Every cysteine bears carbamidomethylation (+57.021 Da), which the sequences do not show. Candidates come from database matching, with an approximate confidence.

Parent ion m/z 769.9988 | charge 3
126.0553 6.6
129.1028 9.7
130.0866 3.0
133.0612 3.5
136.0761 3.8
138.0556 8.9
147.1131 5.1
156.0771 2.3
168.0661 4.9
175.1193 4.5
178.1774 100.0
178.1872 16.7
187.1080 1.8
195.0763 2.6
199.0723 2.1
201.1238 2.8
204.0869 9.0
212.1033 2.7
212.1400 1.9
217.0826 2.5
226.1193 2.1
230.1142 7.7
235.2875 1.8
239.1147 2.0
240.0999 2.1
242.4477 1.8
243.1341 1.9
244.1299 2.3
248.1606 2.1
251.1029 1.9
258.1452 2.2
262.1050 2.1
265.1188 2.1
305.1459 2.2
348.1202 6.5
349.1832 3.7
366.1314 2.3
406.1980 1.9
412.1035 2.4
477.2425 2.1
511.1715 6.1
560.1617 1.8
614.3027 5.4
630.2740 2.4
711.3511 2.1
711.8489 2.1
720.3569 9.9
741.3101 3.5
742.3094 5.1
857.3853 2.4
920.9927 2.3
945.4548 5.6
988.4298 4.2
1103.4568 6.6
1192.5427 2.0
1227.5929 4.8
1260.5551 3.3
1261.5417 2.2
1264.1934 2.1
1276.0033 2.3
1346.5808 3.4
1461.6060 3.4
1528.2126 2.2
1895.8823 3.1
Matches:
  TQSNDTSLDSGVDMNEHQSSR (0.90)
Mods: none | Chemical formula: C88H142N30O41S | Precursor mass error: +3.3 ppm | Species: Mus musculus | Observed mass: 2306.975 Da
Peak identities: 175.1193 (y1), 349.1832 (y3), 477.2425 (y4), 614.3027 (y5), 857.3853 (y7), 988.4298 (y8), 1103.4568 (y9), 630.2740 (y11^2), 1346.5808 (y12), 1461.6060 (y13), 230.1142 (b2), 212.1033 (b2-H2O)

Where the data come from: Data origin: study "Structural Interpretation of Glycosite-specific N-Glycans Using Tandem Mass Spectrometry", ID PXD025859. Conditions of this sample: organism: Mus musculus; material: brain; treatment: fucosidase. For digestion, trypsin was used. Setup: Orbitrap Fusion Lumos, HCD.